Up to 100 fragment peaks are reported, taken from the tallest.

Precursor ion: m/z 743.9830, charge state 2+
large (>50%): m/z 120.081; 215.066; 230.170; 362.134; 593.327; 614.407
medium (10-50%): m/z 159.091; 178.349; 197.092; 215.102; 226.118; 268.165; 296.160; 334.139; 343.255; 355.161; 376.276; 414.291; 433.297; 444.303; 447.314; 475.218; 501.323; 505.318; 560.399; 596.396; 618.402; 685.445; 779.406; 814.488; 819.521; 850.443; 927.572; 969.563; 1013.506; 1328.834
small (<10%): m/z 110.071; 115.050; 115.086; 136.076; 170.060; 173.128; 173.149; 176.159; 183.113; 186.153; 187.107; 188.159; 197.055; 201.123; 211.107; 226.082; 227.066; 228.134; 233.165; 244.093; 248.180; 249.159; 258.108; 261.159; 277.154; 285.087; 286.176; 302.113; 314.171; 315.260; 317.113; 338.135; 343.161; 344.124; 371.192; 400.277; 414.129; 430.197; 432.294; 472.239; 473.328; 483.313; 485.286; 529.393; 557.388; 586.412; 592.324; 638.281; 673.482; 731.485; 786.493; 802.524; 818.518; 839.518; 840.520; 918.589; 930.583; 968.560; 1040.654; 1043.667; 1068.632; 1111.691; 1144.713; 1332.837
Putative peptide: [+229.1629]-LTIQELLAK[+229.1629]
Posterior probability: 99%
Calculated mass: 1485.9536 Da
Bond coverage: 8 of 8
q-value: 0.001
Precursor neutral mass: 1485.951 Da
Peptide ends: one end was not made by the enzyme
Peak identities:
intact tag	230.170
a1	315.260
b1	343.255
y1	376.276
b2	444.303
y2	447.314
a3	529.393
b3	557.388
y3	560.399
y4	673.482
b4	685.445
a5	786.493
y5	802.524
b5	814.488
b6	927.572
y6	930.583
b7	1040.654
y7	1043.667
b8	1111.691
y8	1144.713

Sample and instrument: Species in the dataset: Homo sapiens and Mus musculus. The sample: material: patient-derived xenograft tumor; clinical group: ER-positive breast cancer; fraction: 04. Peptides were generated by digestion with trypsin. For these measurements the instrument was LTQ Orbitrap and fragmentation was done by HCD.